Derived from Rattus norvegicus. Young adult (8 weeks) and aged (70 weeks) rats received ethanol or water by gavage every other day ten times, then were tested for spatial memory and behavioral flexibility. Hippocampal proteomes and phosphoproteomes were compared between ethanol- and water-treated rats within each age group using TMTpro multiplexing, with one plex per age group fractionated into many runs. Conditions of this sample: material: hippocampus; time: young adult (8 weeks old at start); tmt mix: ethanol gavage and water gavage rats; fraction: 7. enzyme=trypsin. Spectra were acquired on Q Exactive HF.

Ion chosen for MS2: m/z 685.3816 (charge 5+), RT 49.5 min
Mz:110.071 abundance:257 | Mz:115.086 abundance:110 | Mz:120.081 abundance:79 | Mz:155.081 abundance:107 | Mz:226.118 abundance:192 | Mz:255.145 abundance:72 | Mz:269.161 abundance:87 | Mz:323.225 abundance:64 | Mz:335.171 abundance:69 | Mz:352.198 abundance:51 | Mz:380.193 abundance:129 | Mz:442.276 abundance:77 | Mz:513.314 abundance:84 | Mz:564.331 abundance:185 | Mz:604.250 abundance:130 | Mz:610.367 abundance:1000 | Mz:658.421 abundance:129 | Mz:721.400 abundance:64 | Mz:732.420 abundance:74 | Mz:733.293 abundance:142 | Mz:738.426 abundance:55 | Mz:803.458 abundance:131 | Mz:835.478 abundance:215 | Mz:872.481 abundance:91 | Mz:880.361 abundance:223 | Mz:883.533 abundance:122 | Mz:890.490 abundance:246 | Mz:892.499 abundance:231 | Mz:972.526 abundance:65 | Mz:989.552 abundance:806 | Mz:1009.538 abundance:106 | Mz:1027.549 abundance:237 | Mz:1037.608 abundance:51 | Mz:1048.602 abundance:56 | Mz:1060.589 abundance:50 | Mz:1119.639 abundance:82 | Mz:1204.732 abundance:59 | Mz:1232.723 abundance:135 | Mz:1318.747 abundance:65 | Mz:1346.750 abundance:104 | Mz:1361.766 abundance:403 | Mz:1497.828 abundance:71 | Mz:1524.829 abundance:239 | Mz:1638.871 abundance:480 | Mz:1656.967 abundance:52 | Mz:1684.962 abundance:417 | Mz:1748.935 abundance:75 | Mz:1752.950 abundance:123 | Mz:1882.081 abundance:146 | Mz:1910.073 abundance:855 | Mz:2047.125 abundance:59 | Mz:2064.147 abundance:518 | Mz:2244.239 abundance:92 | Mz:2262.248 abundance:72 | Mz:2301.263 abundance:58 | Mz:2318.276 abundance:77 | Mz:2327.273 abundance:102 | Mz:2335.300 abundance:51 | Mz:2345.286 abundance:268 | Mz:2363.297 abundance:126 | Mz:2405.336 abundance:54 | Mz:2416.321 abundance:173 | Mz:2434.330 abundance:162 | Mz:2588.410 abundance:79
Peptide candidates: {"[TMTpro]-STAPAASHPAGK[TMTpro]PQPGPTTAPGPQPAGLPR": "99%"}
Mods: a TMTpro tag on the N-terminus and a TMTpro tag on K12; Mass error: +0.0 ppm; Backbone bonds with an ion: 17 of 29; Protein: Protein bassoon (Bsn, O88778); Protein positions: 3823-3852; Taxon: Rattus norvegicus; Precursor neutral mass: 3421.872 Da
Ion assignments:
Mz:110.071 abundance:257 assignment:immonium H | Mz:115.086 abundance:110 assignment:unknown | Mz:120.081 abundance:79 assignment:unknown | Mz:155.081 abundance:107 assignment:PG internal | Mz:226.118 abundance:192 assignment:PQ internal | Mz:255.145 abundance:72 assignment:y2-NH3 | Mz:269.161 abundance:87 assignment:unknown | Mz:323.225 abundance:64 assignment:unknown | Mz:335.171 abundance:69 assignment:unknown | Mz:352.198 abundance:51 assignment:unknown | Mz:380.193 abundance:129 assignment:PQPG internal | Mz:442.276 abundance:77 assignment:y4 | Mz:513.314 abundance:84 assignment:y5 | Mz:564.331 abundance:185 assignment:b3 | Mz:604.250 abundance:130 assignment:unknown | Mz:610.367 abundance:1000 assignment:y6 | Mz:658.421 abundance:129 assignment:K[TMTpro]PQ internal | Mz:721.400 abundance:64 assignment:y7-NH3 | Mz:732.420 abundance:74 assignment:b5 | Mz:733.293 abundance:142 assignment:unknown | Mz:738.426 abundance:55 assignment:y7 | Mz:803.458 abundance:131 assignment:b6 | Mz:835.478 abundance:215 assignment:y8 | Mz:872.481 abundance:91 assignment:b7-H2O | Mz:880.361 abundance:223 assignment:unknown | Mz:883.533 abundance:122 assignment:PAGK[TMTpro]PQ internal | Mz:890.490 abundance:246 assignment:b7 | Mz:892.499 abundance:231 assignment:y9 | Mz:972.526 abundance:65 assignment:y10-NH3 | Mz:989.552 abundance:806 assignment:y10 | Mz:1009.538 abundance:106 assignment:b8-H2O | Mz:1027.549 abundance:237 assignment:b8 | Mz:1037.608 abundance:51 assignment:unknown | Mz:1048.602 abundance:56 assignment:unknown | Mz:1060.589 abundance:50 assignment:y11 | Mz:1119.639 abundance:82 assignment:unknown | Mz:1204.732 abundance:59 assignment:unknown | Mz:1232.723 abundance:135 assignment:unknown | Mz:1318.747 abundance:65 assignment:unknown | Mz:1346.750 abundance:104 assignment:unknown | Mz:1361.766 abundance:403 assignment:unknown | Mz:1497.828 abundance:71 assignment:unknown | Mz:1524.829 abundance:239 assignment:unknown | Mz:1638.871 abundance:480 assignment:unknown | Mz:1656.967 abundance:52 assignment:a12 | Mz:1684.962 abundance:417 assignment:b12 | Mz:1748.935 abundance:75 assignment:unknown | Mz:1752.950 abundance:123 assignment:unknown | Mz:1882.081 abundance:146 assignment:a14 | Mz:1910.073 abundance:855 assignment:b14 | Mz:2047.125 abundance:59 assignment:b16-NH3 | Mz:2064.147 abundance:518 assignment:b16 | Mz:2244.239 abundance:92 assignment:b18-H2O | Mz:2262.248 abundance:72 assignment:b18 | Mz:2301.263 abundance:58 assignment:unknown | Mz:2318.276 abundance:77 assignment:unknown | Mz:2327.273 abundance:102 assignment:unknown | Mz:2335.300 abundance:51 assignment:a19 | Mz:2345.286 abundance:268 assignment:b19-H2O | Mz:2363.297 abundance:126 assignment:b19 | Mz:2405.336 abundance:54 assignment:unknown | Mz:2416.321 abundance:173 assignment:b20-H2O | Mz:2434.330 abundance:162 assignment:b20 | Mz:2588.410 abundance:79 assignment:b22